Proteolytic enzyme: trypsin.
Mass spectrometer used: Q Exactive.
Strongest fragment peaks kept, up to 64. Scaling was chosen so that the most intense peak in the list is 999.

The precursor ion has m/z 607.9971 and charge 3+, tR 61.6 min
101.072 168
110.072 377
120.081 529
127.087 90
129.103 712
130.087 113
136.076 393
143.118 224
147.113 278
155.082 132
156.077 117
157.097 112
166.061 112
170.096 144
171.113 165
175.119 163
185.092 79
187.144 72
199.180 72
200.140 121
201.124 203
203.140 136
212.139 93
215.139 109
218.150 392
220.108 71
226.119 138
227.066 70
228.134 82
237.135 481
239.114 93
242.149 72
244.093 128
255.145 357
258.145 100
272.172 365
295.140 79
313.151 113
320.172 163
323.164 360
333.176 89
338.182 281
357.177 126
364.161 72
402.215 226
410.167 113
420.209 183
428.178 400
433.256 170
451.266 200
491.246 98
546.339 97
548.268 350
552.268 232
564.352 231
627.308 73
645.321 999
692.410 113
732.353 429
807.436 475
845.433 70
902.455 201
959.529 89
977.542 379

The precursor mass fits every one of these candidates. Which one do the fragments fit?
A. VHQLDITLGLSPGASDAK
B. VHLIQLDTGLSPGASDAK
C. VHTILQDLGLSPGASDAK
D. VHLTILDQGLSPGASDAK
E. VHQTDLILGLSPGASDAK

C. The matched b and y ions number 14 for A, 13 for B, 18 for C, 15 for D and 14 for E.

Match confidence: almost certain, 99%
Marked peaks: [(101.072, "Imm-Q"), (110.072, "Imm-H"), (127.087, "PG-CO internal"), (129.103, "y1-H2O+"), (130.087, "y1-NH3+"), (143.118, "LG-CO internal"), (147.113, "y1+"), (155.082, "PG internal"), (157.097, "SP-CO internal"), (171.113, "LG internal"), (185.092, "SP internal"), (187.144, "TI-CO internal"), (200.140, "y2-H2O+"), (201.124, "y2-NH3+"), (215.139, "TI internal"), (218.150, "y2+"), (226.119, "PGA internal"), (237.135, "b2+"), (239.114, "HT internal"), (242.149, "LQ internal"), (244.093, "QD internal"), (258.145, "GLS internal"), (313.151, "SPGA internal"), (320.172, "b3-H2O+"), (323.164, "y7++"), (333.176, "y3+"), (338.182, "b3+"), (357.177, "LQD internal"), (420.209, "y4+"), (428.178, "PGASD internal"), (433.256, "b4-H2O+"), (451.266, "b4+"), (491.246, "y5+"), (546.339, "b5-H2O+"), (548.268, "y6+"), (564.352, "b5+"), (627.308, "y7-H2O+"), (645.321, "y7+"), (692.410, "b6+"), (732.353, "y8+"), (807.436, "b7+"), (845.433, "y9+"), (902.455, "y10+"), (959.529, "b9-H2O+"), (977.542, "b9+")]